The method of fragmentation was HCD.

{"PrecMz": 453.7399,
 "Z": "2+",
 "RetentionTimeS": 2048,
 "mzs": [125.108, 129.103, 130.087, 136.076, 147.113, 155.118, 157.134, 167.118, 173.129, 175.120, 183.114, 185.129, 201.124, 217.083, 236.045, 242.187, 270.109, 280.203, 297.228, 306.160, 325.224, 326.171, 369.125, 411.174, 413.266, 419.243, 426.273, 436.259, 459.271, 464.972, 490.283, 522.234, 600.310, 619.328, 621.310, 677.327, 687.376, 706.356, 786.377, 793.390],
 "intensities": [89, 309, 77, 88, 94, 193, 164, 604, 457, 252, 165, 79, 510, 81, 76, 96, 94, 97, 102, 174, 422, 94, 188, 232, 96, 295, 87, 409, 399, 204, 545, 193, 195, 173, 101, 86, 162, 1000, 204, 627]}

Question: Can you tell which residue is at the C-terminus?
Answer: Arginine (R)

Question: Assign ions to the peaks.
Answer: 706.356 [y(6)]; 793.390 [y(7)]; 490.283 [y(4)]; 201.124 [b(2)]; 173.129 [a(2)]; 419.243 [y(3)]; 175.120 [y(1)]; 306.160 [y(2)]; 619.328 [y(5)]; 183.114 [b(2)-H2O]; 157.134 [internal AL-CO]; 217.083 [internal SE]; 185.129 [internal AL]

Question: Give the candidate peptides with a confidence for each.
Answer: LSSEALMR
Certainty: 0.99
Other possibilities: none found

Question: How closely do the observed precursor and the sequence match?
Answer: Using the theoretical m/z of 453.7393, one obtains an error of +1.3 ppm.

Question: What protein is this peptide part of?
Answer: Diablo IAP-binding mitochondrial protein (DIABLO, Q9NR28), residues 68 to 75.

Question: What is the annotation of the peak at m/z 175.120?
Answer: The peak at m/z 175.120 belongs to y(1), i.e. the last residue (R), charge 1+.

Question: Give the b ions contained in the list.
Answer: b2.